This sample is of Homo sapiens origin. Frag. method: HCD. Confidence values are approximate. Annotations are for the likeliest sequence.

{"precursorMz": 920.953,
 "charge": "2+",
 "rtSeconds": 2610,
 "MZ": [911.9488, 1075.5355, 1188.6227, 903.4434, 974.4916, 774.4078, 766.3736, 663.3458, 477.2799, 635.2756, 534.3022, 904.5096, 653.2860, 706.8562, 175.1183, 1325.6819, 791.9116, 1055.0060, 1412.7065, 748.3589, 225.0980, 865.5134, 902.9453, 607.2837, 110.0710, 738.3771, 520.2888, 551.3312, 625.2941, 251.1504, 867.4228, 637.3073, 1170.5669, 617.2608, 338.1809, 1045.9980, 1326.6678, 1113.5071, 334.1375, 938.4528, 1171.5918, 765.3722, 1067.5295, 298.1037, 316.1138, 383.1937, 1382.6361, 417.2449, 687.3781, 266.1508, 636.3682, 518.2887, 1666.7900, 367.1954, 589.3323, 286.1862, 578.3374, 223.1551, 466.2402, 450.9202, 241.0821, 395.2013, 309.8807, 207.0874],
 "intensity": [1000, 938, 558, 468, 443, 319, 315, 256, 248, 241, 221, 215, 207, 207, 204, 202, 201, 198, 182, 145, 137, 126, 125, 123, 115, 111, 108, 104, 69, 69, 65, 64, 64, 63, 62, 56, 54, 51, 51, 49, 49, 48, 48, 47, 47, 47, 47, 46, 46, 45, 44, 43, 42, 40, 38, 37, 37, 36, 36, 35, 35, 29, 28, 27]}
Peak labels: 175.1183: y1, 417.2449: y3, 518.2887: y4, 589.3323: y5, 774.4078: y7, 903.4434: y8, 974.4916: y9, 1075.5355: y10, 1188.6227: y11, 1325.6819: y12, 663.3458: y12^2, 1412.7065: y13, 706.8562: y13^2, 791.9116: y15^2, 316.1138: b3, 653.2860: b6, 766.3736: b7, 867.4228: b8, 938.4528: b9, 1666.7900: b16, 1171.5918: y11-NH3, 241.0821: b2-H2O, 298.1037: b3-H2O, 635.2756: b6-H2O, 748.3589: b7-H2O, 625.2941: a6, 738.3771: a7, 911.9488: parent-H2O^2, 207.0874: internal-SH-H2O, 223.1551: internal-HL-CO, 225.0980: internal-SH, 251.1504: internal-HL, 338.1809: internal-LSH, 395.2013: internal-GLSH, 110.0710: H immonium
Sequence: EEGLSHLTAEGQATLER - 0.99
Calculated mass: 1839.8963 Da | Share of listed intensity explained: 74% | Protein's organism: Homo sapiens | Stretches of unproven order: G11-Q12, L15-E16